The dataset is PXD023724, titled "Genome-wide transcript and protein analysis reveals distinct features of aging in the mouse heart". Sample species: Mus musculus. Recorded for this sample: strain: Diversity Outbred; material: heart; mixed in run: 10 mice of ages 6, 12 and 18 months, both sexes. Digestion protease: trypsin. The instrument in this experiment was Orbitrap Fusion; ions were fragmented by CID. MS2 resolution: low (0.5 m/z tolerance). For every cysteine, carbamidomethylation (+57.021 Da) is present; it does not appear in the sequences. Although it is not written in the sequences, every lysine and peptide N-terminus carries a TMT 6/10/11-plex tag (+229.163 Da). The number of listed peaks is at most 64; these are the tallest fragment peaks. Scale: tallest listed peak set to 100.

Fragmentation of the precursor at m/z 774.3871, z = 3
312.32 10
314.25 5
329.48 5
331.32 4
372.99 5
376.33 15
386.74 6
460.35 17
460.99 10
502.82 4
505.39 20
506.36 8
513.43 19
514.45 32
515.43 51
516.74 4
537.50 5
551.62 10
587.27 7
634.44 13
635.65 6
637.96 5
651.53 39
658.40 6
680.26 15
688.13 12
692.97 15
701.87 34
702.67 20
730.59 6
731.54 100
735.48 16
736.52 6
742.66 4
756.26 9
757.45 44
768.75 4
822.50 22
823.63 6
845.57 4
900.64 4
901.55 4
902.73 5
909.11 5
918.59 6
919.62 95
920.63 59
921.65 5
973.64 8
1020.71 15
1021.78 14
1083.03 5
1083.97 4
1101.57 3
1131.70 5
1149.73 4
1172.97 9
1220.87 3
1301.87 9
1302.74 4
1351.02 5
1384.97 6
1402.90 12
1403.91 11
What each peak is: 376.33 y1 +K; 505.39 y2 +E; 634.44 y3 +E; 735.48 y4 +T; 822.50 y5 +S; 919.62 y6 +P; 460.35 y6^2; 1020.71 y7 +T; 1149.73 y8 +E; 515.43 b2 +RE; 386.74 b4^2 +QE; 1101.57 b7 +AEE; 551.62 b7^2; 651.53 b9^2 +AE; 701.87 b10^2 +T; 909.11 b14^2; 973.64 b15^2 +E; 692.97 b10-18^2; 506.36 y2 iso1; 736.52 y4 iso1; 823.63 y5 iso1; 920.63 y6 iso1
Proposed peptide: REQEAEEAETPSTEEK
Reliability: 99%
PTMs: only the fixed ones
Chemical formula: C90[13C]8H159N23[15N]2O39
Monoisotopic mass: 2320.1436 Da
Mass error: -1.8 ppm
Bonds covered: 11 of 15
Source protein: m7GpppX diphosphatase (Dcps, Q9DAR7)
Protein's organism: Mus musculus
Precursor neutral mass: 2320.139 Da
Stretches of unproven order: R1-E2, Q3-E4, A5-E7